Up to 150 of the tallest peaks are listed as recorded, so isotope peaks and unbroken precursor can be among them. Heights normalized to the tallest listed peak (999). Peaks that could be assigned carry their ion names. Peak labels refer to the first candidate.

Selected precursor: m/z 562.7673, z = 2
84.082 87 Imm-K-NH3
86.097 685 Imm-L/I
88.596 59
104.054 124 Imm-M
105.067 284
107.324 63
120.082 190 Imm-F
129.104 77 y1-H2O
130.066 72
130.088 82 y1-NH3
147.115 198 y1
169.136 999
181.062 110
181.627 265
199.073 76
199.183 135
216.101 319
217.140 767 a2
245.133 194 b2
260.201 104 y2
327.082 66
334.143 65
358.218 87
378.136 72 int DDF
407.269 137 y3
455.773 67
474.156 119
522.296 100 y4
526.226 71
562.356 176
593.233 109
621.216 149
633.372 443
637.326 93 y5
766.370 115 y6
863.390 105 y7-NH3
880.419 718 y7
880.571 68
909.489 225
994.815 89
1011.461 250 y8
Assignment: LMNEDDFIK
How sure: very high, 99%
PTMs: none; Calculated mass: 1123.5220 Da; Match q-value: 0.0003; Source protein: Ubiquinone biosynthesis monooxygenase COQ6, mitochondrial (COQ6, A0A5S9XFA2); Species: Arabidopsis thaliana; Observed mass: 1123.520 Da; Residues the ladder does not order: none

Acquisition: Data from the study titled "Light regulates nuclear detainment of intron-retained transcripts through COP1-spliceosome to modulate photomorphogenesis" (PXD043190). This sample is of Arabidopsis thaliana origin. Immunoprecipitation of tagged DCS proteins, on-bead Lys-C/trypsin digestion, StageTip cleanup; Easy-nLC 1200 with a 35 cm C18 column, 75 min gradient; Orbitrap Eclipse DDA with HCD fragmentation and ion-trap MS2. Recorded for this sample: genotype: DCS2 overexpression (YFP tag); treatment: immunoprecipitation bait DCS2 (YFP tag). enzyme=trypsin. Fragmentation type: HCD.